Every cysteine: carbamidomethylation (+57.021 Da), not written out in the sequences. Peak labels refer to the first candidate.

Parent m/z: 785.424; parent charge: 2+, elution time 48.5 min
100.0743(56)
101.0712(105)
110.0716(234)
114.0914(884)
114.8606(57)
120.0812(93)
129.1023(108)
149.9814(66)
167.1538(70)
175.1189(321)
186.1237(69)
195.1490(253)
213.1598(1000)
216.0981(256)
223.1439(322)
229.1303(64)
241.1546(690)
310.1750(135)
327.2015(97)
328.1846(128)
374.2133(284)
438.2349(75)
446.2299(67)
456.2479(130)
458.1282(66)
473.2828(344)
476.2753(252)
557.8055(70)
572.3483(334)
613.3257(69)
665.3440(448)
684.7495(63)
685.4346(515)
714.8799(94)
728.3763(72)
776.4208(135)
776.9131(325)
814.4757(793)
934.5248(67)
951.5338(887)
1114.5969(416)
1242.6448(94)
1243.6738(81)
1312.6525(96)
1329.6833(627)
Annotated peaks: 175.1189 -> y1 +R; 374.2133 -> y3 +QA; 473.2828 -> y4 +V; 572.3483 -> y5 +V; 685.4346 -> y6 +L; 814.4757 -> y7 +E; 951.5338 -> y8 +H; 476.2753 -> y8(2+); 1114.5969 -> y9 +Y; 557.8055 -> y9(2+); 1242.6448 -> y10 +Q; 1329.6833 -> y11 +S; 665.3440 -> y11(2+); 714.8799 -> y12(2+) +V; 241.1546 -> b2 +[+42.0106]-VV; 328.1846 -> b3 +S; 456.2479 -> b4 +Q; 229.1303 -> y2-17; 613.3257 -> y10-17(2+); 1312.6525 -> y11-17; 223.1439 -> b2-18; 310.1750 -> b3-18; 438.2349 -> b4-18; 114.0914 -> a1; 213.1598 -> a2; 776.4208 -> parent-18(2+); 776.9131 -> parent-17(2+); 216.0981 -> int. SQ; 327.2015 -> int. VVQ; 101.0712 -> immonium Q; 110.0716 -> immonium H
Possible sequences: {"[+42.0106]-VVSQYHELVVQAR": "fairly high"}
Modified residues: acetylation on the N-terminus | Matched intensity: 90% | Bond coverage: 11 of 12 | Protein's organism: Homo sapiens | Precursor neutral mass: 1568.833 Da | Stretches of unproven order: Q11-A12

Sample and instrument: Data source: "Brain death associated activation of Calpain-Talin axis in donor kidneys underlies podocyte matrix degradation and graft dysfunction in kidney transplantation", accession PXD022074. The sample material stems from Homo sapiens. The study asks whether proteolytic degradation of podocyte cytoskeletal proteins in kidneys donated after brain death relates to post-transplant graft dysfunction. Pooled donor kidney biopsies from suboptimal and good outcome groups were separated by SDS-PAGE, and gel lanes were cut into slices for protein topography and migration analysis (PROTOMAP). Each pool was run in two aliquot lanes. Experimental condition: run type: fraction series; material: kidney cortex biopsy, pooled; fraction: gel slice 09. Enzyme used for proteolysis: trypsin. Acquisition was done on Q Exactive HF.